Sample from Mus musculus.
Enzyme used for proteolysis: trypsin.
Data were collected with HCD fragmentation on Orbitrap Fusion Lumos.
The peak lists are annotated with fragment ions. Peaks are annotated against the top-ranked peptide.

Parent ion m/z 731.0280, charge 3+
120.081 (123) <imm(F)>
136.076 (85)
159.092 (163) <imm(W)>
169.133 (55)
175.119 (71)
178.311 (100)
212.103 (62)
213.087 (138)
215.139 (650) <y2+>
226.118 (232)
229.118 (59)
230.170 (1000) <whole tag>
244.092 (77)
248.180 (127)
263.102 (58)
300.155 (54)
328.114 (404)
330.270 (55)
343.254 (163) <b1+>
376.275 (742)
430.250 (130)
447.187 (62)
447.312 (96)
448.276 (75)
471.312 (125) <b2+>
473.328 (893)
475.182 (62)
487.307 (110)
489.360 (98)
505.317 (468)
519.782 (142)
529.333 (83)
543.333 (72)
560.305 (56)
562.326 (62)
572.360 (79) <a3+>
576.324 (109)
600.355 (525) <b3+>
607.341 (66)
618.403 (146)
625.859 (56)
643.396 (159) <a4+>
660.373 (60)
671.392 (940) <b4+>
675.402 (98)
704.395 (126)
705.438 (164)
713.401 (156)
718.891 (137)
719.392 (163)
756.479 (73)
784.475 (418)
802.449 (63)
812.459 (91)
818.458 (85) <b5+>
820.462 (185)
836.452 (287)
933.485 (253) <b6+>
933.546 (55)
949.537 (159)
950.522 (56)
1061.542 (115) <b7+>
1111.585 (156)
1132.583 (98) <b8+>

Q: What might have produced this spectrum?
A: [TMT6plex]-LQEAFDQAC[Carbamidomethyl]SSPQWVPV
Reliability: 0.99
Competing matches: none

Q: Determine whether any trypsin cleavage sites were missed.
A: Zero missed sites.

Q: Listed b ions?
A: b1, b2, b3, b4, b5, b6, b7 and b8.

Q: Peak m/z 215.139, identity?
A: m/z 215.139 is labelled y2+, which refers to the last 2 residues (PV), charge 1+.